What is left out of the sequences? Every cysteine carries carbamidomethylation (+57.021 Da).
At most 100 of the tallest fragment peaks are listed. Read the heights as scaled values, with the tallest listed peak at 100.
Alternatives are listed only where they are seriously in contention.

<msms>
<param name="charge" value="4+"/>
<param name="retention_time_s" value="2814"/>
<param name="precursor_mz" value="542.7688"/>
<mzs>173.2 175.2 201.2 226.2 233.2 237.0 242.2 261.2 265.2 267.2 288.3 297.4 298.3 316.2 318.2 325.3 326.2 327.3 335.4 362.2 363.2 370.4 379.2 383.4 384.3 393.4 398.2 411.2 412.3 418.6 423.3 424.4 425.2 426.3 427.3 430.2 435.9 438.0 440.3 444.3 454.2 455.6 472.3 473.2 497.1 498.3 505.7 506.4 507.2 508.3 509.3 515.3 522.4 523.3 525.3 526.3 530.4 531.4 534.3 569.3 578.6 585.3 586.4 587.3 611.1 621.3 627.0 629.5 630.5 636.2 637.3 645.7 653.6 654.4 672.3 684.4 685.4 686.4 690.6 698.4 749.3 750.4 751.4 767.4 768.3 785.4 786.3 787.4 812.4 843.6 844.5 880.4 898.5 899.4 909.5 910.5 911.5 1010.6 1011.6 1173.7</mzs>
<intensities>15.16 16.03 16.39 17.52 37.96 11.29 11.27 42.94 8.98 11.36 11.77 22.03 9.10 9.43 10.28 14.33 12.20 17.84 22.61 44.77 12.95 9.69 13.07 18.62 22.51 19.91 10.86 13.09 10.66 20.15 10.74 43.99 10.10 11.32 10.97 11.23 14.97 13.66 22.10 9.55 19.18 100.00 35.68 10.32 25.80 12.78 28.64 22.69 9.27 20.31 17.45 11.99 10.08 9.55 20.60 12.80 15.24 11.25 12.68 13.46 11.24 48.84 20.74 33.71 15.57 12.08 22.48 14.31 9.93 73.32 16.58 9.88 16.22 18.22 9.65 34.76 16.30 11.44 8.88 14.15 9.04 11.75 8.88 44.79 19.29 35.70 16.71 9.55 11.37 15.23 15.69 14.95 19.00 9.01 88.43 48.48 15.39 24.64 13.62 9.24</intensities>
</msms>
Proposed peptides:
1. MQGHMISLPYTPQVIHCR	99%
Calculated mass: 2167.0489 Da | Mass error: -1.3 ppm | Explained intensity: 40% | Bond coverage: 11 of 17 | Source protein: Nebulin (NEB, P20929) | Residues: 6764-6781 | Order not shown by the fragments: M1-H4, M5-I6, V14-I15, H16-C17
Peaks accounted for:
  175.2 y1
  472.3 y3
  684.4 y5
  812.4 y6
  909.5 y7
  455.6 y7(2+)
  1010.6 y8
  1173.7 y9
  587.3 y9(2+)
  636.2 y10(2+)
  424.4 y10(3+)
  454.2 b4
  698.4 b6
  785.4 b7
  393.4 b7(2+)
  898.5 b8
  767.4 b7-H2O
  585.3 y4 or b5
  473.2 y3 isotope
  685.4 y5 isotope
  786.3 b7 isotope
  899.4 b8 isotope
  910.5 y7 isotope
  1011.6 y8 isotope

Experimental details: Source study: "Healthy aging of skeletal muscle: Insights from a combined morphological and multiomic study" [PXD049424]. Sample from Homo sapiens. The sample: material: skeletal muscle biopsy; clinical group: healthy (no neuromuscular disorder); extract: whole tissue protein lysate, tryptic digest. Digestion was done with trypsin. Mass spectrometer Orbitrap Fusion Lumos, fragmentation HCD. Fragment m/z values are accurate only to about 0.5.